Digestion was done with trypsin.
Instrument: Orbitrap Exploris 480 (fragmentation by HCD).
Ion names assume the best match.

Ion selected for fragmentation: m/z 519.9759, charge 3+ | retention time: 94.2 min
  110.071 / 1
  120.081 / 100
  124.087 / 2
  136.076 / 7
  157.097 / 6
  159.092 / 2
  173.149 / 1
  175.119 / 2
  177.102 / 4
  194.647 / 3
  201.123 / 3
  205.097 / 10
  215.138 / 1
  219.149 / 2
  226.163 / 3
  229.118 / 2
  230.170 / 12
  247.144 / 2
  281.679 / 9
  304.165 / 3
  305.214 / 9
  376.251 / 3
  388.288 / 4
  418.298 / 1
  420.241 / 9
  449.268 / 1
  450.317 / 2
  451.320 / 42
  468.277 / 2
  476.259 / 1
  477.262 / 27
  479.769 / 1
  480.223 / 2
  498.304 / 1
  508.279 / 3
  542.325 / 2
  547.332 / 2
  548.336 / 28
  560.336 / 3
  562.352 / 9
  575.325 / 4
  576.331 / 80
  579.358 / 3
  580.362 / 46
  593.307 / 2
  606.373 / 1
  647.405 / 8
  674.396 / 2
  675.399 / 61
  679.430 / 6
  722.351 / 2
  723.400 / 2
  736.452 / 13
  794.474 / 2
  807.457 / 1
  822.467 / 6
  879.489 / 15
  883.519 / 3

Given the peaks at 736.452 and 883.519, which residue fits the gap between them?
The interval measures 147.067 and matches phenylalanine (F), residue mass 147.068.

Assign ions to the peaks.
y_1 at 451.320, y_1^2+ at 226.163, y_2 at 580.362, y_3 at 679.430, y_4 at 736.452, y_5 at 883.519, b_1 at 420.241, b_2 at 477.262, b_3 at 576.331, b_4 at 675.399, b_5 at 822.467, b_6 at 879.489, y_2-H2O at 562.352, y_2-H2O^2+ at 281.679, a_2 at 449.268, a_3 at 548.336, a_4 at 647.405, a_5 at 794.474, internal GV at 157.097, internal FG-CO at 177.102, internal VE-CO at 201.123, internal FG at 205.097, internal VF-CO at 219.149, internal VE at 229.118, internal VF at 247.144, internal VFG at 304.165, F immonium at 120.081, intact tag at 305.214

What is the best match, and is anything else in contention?
#1 [TMTpro]-DGVVFGVEK[TMTpro], near certain
Further peaks fit a co-eluting peptide: [TMTpro]-APSYLEISSMR [z=3] - y_1 at 175.119, y_4 at 480.223, b_3 at 560.336, y_5 at 593.307, y_6 at 722.351, b_4 at 723.400